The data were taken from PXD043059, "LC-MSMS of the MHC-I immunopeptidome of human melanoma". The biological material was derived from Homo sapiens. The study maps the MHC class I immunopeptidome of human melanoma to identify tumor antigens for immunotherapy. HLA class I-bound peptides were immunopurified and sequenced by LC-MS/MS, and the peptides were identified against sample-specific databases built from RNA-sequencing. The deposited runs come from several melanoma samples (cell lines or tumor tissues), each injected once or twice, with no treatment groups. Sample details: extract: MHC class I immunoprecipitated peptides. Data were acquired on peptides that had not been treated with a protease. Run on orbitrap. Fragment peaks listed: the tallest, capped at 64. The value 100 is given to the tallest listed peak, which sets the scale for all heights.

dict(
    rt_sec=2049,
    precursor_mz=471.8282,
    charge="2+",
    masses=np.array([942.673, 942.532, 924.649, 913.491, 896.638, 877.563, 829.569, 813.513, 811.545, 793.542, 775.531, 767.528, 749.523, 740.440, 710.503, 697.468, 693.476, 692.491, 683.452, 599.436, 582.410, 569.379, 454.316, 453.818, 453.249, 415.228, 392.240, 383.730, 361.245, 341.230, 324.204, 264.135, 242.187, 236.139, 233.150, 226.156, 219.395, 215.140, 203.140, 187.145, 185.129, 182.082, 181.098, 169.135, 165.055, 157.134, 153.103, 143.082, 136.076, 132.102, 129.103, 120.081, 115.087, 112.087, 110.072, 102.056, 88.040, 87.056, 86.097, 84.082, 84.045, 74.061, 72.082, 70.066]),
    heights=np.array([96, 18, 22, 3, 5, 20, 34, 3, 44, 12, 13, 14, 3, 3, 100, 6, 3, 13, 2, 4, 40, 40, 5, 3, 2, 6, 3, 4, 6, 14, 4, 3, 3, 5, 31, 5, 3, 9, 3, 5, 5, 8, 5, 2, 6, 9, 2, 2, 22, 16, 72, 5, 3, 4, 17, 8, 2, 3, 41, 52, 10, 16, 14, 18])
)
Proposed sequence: ALRIKKTL - possible, 50%; else ALRIKKTI - possible, 50%
Measured neutral mass: 941.642 Da
Ions assigned under the best match: 132.102 -> y1, 233.150 -> y2, 361.245 -> y3, 185.129 -> b2, 341.230 -> b3, 454.316 -> b4, 582.410 -> b5, 710.503 -> b6, 215.140 -> y2-H2O, 324.204 -> b3-NH3, 692.491 -> b6-H2O, 693.476 -> b6-NH3, 793.542 -> b7-H2O, 157.134 -> a2, 74.061 -> T immonium, 84.082 -> K-NH3 immonium, 86.097 -> L/I immonium, 112.087 -> R-NH3 immonium